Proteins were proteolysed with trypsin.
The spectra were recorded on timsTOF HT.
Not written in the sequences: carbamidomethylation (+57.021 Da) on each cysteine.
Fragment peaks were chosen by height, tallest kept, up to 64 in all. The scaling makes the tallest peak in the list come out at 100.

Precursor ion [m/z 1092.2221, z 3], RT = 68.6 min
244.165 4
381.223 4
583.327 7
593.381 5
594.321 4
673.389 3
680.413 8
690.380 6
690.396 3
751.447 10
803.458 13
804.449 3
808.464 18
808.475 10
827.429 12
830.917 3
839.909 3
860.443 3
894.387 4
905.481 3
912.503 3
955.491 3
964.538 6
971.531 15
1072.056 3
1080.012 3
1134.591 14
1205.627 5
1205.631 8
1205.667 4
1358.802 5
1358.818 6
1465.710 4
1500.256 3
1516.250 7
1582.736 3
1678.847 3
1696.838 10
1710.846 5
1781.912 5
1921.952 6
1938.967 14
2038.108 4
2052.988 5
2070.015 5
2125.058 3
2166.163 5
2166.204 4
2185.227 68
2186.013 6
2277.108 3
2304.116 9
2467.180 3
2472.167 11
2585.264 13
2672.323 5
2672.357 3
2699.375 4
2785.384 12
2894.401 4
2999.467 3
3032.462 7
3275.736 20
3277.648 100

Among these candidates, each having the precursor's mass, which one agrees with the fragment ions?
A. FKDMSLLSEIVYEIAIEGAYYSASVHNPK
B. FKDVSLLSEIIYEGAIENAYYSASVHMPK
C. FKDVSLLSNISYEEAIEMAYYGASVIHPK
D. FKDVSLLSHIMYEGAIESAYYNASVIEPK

C, which is FKDVSLLSNISYEEAIEMAYYGASVIHPK.

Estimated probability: 99%
Annotation:
808.46 → y8
971.53 → y9
1134.59 → y10
1938.97 → b17
2585.26 → y23
803.46 → b7
2785.38 → y25
2472.17 → y22
751.45 → y7
1696.84 → b15
2304.12 → b20
1205.63 → y11
680.41 → y6
1516.25 → b27^2+
1921.95 → b17-17
690.38 → b6
593.38 → y5
2052.99 → b18-17
2070.02 → b18
2894.40 → b26
381.22 → y3
594.32 → b11-17^2+
244.17 → y2
1465.71 → y13
2999.47 → y27
2467.18 → b21
905.48 → b16^2+
1678.85 → b15-18
839.91 → b15-18^2+
1500.26 → y27^2+